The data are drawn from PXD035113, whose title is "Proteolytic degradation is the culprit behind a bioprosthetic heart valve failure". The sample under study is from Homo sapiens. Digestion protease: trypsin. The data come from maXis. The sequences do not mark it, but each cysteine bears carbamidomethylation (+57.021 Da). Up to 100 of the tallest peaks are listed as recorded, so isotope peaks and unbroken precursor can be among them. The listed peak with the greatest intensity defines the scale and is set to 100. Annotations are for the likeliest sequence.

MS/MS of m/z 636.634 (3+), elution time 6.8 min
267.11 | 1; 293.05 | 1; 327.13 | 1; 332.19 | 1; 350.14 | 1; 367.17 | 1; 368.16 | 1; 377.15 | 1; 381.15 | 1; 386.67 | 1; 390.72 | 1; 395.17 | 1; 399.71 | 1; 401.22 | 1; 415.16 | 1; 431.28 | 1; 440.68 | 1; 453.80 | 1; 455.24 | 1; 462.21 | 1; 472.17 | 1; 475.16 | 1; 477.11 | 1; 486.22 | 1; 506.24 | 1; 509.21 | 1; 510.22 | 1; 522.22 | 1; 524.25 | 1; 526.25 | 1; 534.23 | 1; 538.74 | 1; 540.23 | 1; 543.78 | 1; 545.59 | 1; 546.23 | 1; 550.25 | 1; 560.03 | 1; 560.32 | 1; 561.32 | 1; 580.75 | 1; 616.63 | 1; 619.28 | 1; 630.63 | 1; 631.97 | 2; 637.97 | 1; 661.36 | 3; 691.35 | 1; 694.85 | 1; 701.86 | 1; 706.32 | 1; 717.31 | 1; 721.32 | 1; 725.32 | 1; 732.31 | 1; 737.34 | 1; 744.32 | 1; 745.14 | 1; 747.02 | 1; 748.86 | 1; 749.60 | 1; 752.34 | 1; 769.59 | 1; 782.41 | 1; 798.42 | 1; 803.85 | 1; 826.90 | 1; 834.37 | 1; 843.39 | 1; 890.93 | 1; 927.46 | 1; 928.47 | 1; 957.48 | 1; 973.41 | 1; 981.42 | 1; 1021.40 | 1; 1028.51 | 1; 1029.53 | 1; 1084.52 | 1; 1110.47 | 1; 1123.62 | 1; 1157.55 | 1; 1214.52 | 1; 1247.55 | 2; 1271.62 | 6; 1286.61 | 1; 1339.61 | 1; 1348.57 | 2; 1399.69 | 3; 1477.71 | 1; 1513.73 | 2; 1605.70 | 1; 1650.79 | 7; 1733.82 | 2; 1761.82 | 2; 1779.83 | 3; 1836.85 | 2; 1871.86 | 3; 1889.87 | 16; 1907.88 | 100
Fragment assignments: 431.28 y3 +QKR, 560.32 y4 +E, 661.36 y5 +T, 798.42 y6 +H, 399.71 y6++, 927.46 y7 +E, 1028.51 y8 +T, 1157.55 y9 +E, 1286.61 y10 +E, 1399.69 y11 +I, 1513.73 y12 +N, 1650.79 y13 +H, 1779.83 y14 +E, 1836.85 y15 +G, 395.17 b4, 509.21 b5 +N, 981.42 b9, 1110.47 b10 +E, 1247.55 b11 +H, 1348.57 b12 +T, 1605.70 b14 +EQ, 390.72 y6-H2O++, 691.35 y11-H2O++, 748.86 y12-NH3++, 1761.82 y14-H2O, 367.17 b7-H2O++, 630.63 prec-H2O+++, 1907.88 prec, 368.16 int. TEH, 381.15 int. EHN, 486.22 int. NIEE, 510.22 b5 M+1, 561.32 y4 M+1, 928.47 y7 M+1
Call: AGEHNIEETEHTEQKR
How sure: firm, 99%
Calculated mass: 1906.8769 Da; Bond coverage: 14 of 15; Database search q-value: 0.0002; Precursor neutral mass: 1906.880 Da; Stretches of unproven order: K15-R16